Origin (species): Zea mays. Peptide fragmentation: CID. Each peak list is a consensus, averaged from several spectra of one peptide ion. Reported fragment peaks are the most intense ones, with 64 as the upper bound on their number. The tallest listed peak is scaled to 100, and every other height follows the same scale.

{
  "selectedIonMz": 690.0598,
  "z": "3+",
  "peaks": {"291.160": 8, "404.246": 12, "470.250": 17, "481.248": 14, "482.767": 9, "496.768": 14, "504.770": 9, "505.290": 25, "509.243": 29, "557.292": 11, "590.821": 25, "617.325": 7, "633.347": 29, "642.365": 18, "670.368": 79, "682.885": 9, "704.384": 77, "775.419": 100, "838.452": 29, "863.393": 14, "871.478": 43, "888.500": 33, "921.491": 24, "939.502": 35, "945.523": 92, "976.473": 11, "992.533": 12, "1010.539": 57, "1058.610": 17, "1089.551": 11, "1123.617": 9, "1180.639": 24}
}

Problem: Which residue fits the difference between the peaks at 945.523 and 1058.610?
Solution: The gap equals 113.087 and corresponds to leucine or isoleucine (L/I), which has a residue mass of 113.084.

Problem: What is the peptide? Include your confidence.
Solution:
* KEIEGLPATALGLAAQTAVSK | 99%

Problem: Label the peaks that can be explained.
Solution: y4 = 404.246, b9++ = 470.250, b10-H2O++ = 496.768, y5 = 505.290, b5 = 557.292, b12++ = 590.821, y6 = 633.347, y14-H2O++ = 642.365, b6 = 670.368, b14++ = 682.885, y7 = 704.384, y8 = 775.419, b8 = 838.452, y9-NH3 = 871.478, y9 = 888.500, b9-H2O = 921.491, b9 = 939.502, y10 = 945.523, b10-H2O = 992.533, b10 = 1010.539, y11 = 1058.610, b11 = 1123.617, b12 = 1180.639

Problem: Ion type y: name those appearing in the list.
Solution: y4, y5, y6, y7, y8, y9, y10 and y11.

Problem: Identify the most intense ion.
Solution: mz=775.419; ion=y8; description=the last 8 residues (AAQTAVSK), charge 1+

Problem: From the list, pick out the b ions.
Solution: b5, b6, b8, b9, b10, b11, b12 and b14.